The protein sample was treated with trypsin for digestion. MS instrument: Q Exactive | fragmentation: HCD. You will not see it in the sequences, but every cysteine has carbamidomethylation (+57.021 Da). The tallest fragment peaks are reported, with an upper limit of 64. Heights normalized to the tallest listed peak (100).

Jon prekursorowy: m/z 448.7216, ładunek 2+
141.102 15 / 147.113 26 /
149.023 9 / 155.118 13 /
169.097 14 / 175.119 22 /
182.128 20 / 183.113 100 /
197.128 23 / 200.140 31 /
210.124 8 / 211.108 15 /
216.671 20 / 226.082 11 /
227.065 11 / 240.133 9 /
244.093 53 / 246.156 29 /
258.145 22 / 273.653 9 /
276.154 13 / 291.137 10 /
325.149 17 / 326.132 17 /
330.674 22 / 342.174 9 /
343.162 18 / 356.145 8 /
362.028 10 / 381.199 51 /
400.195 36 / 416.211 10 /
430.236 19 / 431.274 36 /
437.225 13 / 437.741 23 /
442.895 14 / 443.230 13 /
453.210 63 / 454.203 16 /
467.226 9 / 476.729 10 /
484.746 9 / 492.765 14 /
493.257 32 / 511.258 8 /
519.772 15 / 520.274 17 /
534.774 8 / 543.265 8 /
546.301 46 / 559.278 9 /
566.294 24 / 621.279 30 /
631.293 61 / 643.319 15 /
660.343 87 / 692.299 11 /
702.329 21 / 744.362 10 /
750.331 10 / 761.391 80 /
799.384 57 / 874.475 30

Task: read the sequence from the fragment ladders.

Neutral precursor mass: 895.429 Da, from m/z 448.7216 at charge 2+.

y series, read from the C-terminus, beginning at water plus a proton (19.018):
y1 147.113: +128.095 = K
y2 276.154: +129.041 = E
y 631.293: +355.139 = a stretch of undetermined residues
y 702.329: +71.036 = A
y 799.384: +97.055 = P
How far from the last y ion to MH+? 97.05 = P

Reading, N- to C-terminus: PPA{355.139}EK (unresolved stretches are given as masses).

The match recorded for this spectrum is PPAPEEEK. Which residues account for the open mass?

PEE accounts for the 355.139 gap (calc. 355.138).
Total: 895.429 Da calculated, 895.429 Da from the precursor.

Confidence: 0.98
Interpreted peaks: y1 = 147.11, y2 = 276.15, y5 = 631.29, y6 = 702.33, y7 = 799.38, y7(2+) = 400.20, b7 = 750.33, y2-H2O = 258.15